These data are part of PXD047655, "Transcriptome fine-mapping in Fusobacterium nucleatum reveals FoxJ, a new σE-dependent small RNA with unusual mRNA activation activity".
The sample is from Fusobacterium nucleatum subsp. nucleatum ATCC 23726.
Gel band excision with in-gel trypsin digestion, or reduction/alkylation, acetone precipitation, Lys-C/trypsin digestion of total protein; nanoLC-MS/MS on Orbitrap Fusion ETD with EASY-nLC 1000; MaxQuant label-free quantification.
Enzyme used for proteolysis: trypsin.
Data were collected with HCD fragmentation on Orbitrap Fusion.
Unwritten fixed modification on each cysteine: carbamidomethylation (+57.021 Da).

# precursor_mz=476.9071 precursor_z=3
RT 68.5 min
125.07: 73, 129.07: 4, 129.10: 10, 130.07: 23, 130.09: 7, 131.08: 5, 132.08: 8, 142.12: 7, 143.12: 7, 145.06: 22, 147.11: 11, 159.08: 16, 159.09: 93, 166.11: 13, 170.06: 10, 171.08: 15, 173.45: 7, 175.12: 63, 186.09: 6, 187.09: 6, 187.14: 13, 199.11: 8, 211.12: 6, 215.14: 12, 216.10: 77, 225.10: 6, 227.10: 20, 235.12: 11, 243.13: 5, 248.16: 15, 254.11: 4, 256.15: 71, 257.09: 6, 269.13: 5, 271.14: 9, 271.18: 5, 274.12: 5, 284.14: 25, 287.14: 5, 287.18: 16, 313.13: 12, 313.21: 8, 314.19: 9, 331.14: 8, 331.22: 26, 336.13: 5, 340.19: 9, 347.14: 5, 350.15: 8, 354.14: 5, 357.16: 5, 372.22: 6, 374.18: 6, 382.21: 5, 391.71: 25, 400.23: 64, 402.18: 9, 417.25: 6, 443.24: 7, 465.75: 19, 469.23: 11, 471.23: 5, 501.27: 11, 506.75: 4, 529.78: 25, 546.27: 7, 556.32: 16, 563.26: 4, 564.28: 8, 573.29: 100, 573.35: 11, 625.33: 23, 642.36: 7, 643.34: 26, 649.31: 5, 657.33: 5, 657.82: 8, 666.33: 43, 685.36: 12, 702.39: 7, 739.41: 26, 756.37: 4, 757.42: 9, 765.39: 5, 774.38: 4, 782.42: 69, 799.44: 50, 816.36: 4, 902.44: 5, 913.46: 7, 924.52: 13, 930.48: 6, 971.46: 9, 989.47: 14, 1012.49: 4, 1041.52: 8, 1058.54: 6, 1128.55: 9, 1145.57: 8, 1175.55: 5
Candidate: PWSGAMPEIERR, probability 0.99
Mods: none
Formula: C62H97N19O18S
Precursor mass error: +1.0 ppm
Matched intensity: 69%
From protein: R-phenyllactate dehydratase, medium subunit (fldB, D5RC20)
Protein's organism: Fusobacterium nucleatum
Order taken from the database: I9-E10
Interpreted peaks:
mz,ion
175.12,y_1
331.22,y_2
166.11,y_2^2
573.35,y_4
287.18,y_4^2
702.39,y_5
799.44,y_6
400.23,y_6^2
930.48,y_7
465.75,y_7^2
501.27,y_8^2
1058.54,y_9
529.78,y_9^2
1145.57,y_10
573.29,y_10^2
666.33,y_11^2
284.14,b_2
313.21,y_2-H2O
314.19,y_2-NH3
443.24,y_3-NH3
556.32,y_4-NH3
685.36,y_5-NH3
782.42,y_6-NH3
391.71,y_6-NH3^2
913.46,y_7-NH3
1041.52,y_9-NH3
1128.55,y_10-NH3
564.28,y_10-H2O^2
657.33,y_11-H2O^2
657.82,y_11-NH3^2
256.15,a_2
471.23,parent-NH3^3
129.07,int. GA
145.06,int. SG
199.11,int. PE-CO
215.14,int. EI-CO
216.10,int. SGA
227.10,int. PE
243.13,int. EI
274.12,int. WS
313.13,int. WSG-H2O
331.14,int. WSG
340.19,int. PEI
347.14,int. SGAM
357.16,int. GAMP
402.18,int. WSGA
469.23,int. PEIE
625.33,int. PEIER
159.09,imm. W